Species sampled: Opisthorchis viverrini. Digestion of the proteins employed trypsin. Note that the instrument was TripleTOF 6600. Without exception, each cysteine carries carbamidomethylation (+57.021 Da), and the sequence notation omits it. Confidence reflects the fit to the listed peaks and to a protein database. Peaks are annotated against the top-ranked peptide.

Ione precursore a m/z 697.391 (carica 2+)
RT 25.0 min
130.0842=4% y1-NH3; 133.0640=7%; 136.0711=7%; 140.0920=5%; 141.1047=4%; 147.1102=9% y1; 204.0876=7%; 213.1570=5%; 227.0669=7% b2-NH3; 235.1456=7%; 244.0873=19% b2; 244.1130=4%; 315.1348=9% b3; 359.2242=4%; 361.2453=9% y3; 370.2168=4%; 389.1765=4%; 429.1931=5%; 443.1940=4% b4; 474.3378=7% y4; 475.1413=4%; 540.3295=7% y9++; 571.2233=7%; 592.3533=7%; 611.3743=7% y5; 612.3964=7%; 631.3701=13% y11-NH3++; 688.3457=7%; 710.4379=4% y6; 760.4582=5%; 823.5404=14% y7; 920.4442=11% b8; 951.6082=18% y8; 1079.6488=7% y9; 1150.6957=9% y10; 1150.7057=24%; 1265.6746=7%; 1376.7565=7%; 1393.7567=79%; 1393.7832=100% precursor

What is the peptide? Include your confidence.
DQAQQLVHLTLK, probability 99%

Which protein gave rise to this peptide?
Tetraspanin family protein (X801_09223, A0A1S8WKM5), residues 201 to 212 (shared; other genes: 1).

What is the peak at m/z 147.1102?
You are looking at y1 at m/z 147.1102, which corresponds to the last residue (K), charge 1+.